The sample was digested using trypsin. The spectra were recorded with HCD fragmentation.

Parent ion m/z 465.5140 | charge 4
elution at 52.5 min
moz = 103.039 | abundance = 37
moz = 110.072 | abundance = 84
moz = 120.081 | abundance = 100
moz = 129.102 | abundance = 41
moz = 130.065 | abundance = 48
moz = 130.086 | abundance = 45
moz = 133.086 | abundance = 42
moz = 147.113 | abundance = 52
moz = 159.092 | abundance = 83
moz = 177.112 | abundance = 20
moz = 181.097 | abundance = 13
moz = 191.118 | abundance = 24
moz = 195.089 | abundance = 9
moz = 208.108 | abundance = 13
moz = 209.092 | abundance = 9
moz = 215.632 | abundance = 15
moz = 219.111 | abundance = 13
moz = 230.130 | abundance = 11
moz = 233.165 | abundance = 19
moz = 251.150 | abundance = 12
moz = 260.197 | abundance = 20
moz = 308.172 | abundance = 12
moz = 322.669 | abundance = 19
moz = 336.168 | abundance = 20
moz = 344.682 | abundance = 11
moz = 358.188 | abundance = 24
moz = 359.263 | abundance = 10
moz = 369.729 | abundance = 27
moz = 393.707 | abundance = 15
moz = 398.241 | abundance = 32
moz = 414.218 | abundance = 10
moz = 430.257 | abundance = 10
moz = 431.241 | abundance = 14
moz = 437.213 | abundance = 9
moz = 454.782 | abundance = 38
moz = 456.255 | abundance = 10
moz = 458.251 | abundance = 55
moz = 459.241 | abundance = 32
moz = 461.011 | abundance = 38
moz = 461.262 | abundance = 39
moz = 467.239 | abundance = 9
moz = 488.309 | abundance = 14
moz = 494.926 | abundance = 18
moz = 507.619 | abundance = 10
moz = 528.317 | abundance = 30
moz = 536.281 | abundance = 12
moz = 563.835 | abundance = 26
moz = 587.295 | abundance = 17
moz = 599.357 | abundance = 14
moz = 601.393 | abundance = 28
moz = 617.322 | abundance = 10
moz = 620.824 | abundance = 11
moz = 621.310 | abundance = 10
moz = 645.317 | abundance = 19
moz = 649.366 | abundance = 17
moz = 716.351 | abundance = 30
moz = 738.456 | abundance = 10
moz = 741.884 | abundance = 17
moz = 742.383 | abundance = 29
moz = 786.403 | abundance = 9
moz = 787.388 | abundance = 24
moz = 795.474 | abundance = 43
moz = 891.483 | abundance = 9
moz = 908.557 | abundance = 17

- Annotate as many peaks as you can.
  147.113 y1 +K, 260.197 y2 +L, 359.263 y3 +V, 488.309 y4 +E, 601.393 y5 +L, 738.456 y6 +H, 369.729 y6(2+), 795.474 y7 +G, 398.241 y7(2+), 908.557 y8 +L, 454.782 y8(2+), 528.317 y9(2+) +F, 563.835 y10(2+) +A, 599.357 y11(2+) +A, 507.619 y13(3+) +HW, 129.102 y1-18, 130.086 y1-17, 208.108 b2-18, 209.092 b2-17, 458.251 b4-18, 459.241 b4-17, 645.317 b5-17, 322.669 b5-18(2+), 716.351 b6-17, 358.188 b6-18(2+), 786.403 b7-18, 787.388 b7-17, 393.707 b7-18(2+), 467.239 b8-18(2+), 620.824 b11-18(2+), 621.310 b11-17(2+), 741.884 b13-18(2+), 742.383 b13-17(2+), 461.011 parent-18(4+), 461.262 parent-17(4+), 195.089 GH internal, 251.150 LH internal, 308.172 LGH internal, 437.213 GHLE internal, 110.072 imm. H, 120.081 imm. F, 159.092 imm. W

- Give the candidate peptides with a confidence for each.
  QPLHWAAFLGHLEVLK
Estimated probability: 0.99
Next best: none found

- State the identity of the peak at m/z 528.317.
  For m/z 528.317, the assignment is y9(2+): the last 9 residues (FLGHLEVLK), charge 2+.

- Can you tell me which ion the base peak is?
  Identity of m/z 120.081: imm. F - the immonium ion of phenylalanine.